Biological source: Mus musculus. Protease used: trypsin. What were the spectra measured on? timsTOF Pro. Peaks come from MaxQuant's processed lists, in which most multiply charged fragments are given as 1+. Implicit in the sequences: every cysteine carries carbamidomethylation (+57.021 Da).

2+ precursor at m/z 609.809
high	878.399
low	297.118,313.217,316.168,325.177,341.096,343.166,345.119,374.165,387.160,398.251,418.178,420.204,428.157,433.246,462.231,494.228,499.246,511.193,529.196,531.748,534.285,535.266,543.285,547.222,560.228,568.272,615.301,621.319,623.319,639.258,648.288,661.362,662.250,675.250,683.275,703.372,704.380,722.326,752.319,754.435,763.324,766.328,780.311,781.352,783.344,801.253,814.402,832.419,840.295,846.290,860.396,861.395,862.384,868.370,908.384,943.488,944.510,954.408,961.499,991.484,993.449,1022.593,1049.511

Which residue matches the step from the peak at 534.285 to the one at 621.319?
They sit 87.034 apart, and that matches serine (S) (residue mass 87.032).

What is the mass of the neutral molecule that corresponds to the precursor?
1217.603 Da, where the mass equals 2 times (m/z − 1.00728).

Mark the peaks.
y8+ at 878.399, y7+ at 781.352, y6+ at 621.319, y8-H2O+ at 860.396, y5+ at 534.285, int PCS at 345.119, y9+ at 991.484

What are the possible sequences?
{"GIGLPCSTTQGK": "near certain, 99%"}

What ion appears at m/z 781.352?
You are looking at y7+ at m/z 781.352, which corresponds to the last 7 residues (CSTTQGK), charge 1+.

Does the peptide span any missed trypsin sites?
Missed sites: 0.